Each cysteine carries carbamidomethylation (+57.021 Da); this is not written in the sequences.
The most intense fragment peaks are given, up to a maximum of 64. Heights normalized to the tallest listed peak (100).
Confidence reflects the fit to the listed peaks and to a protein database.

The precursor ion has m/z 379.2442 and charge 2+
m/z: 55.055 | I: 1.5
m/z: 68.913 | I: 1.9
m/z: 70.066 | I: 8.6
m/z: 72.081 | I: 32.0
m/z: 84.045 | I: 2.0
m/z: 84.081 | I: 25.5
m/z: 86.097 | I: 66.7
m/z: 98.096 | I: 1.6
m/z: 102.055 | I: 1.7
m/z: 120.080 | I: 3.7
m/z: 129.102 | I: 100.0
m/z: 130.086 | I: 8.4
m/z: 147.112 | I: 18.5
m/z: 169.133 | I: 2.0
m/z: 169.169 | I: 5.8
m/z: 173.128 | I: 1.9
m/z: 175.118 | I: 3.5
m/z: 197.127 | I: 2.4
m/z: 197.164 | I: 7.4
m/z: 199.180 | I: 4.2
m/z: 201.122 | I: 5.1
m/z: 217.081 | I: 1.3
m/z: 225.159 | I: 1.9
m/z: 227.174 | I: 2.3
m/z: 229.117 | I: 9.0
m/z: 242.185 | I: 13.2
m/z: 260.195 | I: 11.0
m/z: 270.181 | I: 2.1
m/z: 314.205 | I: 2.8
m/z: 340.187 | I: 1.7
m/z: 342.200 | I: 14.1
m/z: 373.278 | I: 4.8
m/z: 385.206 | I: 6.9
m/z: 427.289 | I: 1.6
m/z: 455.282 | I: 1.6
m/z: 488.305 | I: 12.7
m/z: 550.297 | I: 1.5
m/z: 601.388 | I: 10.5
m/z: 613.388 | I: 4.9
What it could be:
1. ALEALIK: about even
2. GVLVELK: less likely
The fragments do not clearly separate these candidates.
Precursor neutral mass: 756.474 Da
Assigned peaks (top candidate): 129.102 (y1-H2O), 86.097 (immonium L/I), 84.081 (immonium K-NH3), 147.112 (y1), 242.185 (y2-H2O), 260.195 (y2), 130.086 (y1-NH3), 385.206 (b4), 373.278 (y3), 84.045 (immonium E-H2O), 102.055 (immonium E), 427.289 (y4-NH3)

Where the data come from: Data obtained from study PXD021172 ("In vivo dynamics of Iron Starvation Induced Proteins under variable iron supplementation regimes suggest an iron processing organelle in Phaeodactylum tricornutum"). The sample analysed here came from Phaeodactylum tricornutum. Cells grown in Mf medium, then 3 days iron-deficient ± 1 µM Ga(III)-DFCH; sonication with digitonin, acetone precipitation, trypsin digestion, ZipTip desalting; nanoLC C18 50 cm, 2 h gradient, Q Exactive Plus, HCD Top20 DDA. The sample: material: cells. Proteolysis was carried out with trypsin. Source instrument: Q Exactive Plus.